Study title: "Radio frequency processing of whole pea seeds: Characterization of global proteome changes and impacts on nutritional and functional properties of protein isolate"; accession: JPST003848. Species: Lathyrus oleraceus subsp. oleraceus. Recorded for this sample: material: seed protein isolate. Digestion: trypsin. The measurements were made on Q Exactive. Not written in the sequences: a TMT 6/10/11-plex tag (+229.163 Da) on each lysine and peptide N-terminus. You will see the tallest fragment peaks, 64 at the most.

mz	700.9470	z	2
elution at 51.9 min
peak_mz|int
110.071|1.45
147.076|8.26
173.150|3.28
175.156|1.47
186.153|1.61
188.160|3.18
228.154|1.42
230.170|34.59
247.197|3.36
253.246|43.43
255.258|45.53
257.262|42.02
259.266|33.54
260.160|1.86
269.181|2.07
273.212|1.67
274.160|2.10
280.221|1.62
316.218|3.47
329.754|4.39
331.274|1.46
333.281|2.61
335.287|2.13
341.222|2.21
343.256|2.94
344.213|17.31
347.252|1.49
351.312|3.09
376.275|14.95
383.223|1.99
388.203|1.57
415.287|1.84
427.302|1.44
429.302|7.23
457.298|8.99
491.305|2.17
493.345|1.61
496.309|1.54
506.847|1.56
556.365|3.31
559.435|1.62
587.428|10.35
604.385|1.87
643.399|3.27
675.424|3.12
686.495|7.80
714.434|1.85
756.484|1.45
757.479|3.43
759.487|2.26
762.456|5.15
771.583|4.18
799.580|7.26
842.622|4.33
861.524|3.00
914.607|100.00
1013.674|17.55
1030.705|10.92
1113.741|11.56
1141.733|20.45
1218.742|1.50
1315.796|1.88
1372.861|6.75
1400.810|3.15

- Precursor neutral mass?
  That works out to 1399.879 Da: (m/z − 1.00728) × 2.

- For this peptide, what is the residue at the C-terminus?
  That is glutamine (Q).

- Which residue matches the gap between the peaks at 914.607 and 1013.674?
  Observed 99.067, residue mass 99.068, matched to valine (V).

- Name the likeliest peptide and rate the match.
  KVIDVQIQ
P(correct): 99%

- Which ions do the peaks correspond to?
  147.076 y1 | 260.160 y2 | 587.428 b1 | 686.495 b2 | 799.580 b3 | 914.607 b4 | 1013.674 b5 | 1141.733 b6 | 559.435 a1 | 771.583 a3 | 1113.741 a6 | 230.170 whole tag